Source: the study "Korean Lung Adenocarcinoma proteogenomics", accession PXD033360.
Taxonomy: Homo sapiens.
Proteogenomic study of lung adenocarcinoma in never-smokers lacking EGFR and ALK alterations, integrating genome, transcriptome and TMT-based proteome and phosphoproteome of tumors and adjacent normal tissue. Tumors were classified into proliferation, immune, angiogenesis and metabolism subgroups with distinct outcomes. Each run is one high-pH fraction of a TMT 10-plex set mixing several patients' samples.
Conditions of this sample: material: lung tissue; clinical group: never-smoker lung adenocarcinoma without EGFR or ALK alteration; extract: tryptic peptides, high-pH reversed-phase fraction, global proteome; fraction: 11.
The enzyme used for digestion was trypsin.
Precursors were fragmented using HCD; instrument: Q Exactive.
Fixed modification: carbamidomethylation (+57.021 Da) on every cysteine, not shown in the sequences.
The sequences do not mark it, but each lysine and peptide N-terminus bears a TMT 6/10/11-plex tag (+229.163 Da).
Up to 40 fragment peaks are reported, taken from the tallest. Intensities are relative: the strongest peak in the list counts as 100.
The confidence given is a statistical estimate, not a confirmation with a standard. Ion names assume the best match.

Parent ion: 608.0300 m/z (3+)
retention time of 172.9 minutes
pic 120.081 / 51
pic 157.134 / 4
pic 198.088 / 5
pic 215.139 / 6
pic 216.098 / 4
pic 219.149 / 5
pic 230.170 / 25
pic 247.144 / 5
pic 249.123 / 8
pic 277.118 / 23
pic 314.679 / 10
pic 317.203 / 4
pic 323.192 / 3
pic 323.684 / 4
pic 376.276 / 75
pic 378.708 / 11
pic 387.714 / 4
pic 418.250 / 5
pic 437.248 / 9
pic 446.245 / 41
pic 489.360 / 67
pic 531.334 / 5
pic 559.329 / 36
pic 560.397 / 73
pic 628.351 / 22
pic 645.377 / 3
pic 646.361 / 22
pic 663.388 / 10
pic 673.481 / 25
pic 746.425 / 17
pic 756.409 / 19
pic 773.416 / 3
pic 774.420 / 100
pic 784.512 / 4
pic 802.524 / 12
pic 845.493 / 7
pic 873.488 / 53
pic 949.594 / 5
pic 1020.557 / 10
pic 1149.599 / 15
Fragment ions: 774.420 -> b5, 376.276 -> y1, 560.397 -> y3, 489.360 -> y2, 873.488 -> b6, 120.081 -> Imm-F, 446.245 -> b2, 559.329 -> b3, 673.481 -> y4, 230.170 -> whole tag, 277.118 -> internal FE, 628.351 -> b4-H2O, 646.361 -> b4, 756.409 -> b5-H2O, 746.425 -> a5, 1149.599 -> b8, 802.524 -> y5, 1020.557 -> b7, 249.123 -> internal FE-CO, 845.493 -> a6, 219.149 -> internal VF-CO, 531.334 -> a3, 949.594 -> y6, 247.144 -> internal VF, 198.088 -> internal SQ-H2O, 418.250 -> a2, 317.203 -> b1, 216.098 -> internal SQ, 784.512 -> y5-H2O
Likeliest peptide: SEISQVFEIALK [99%]
Molecular formula: C78[13C]8H142N16[15N]2O24
Calculated monoisotopic mass: 1821.0653 Da
Precursor mass error: +1.5 ppm
Intensity explained: 92%
Backbone bonds with an ion: 11 of 11
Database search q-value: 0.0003
From protein: Double-stranded RNA-binding protein Staufen homolog 1 (STAU1, O95793)
Location: 184-195
Protein's organism: Homo sapiens
Residues the ladder does not order: none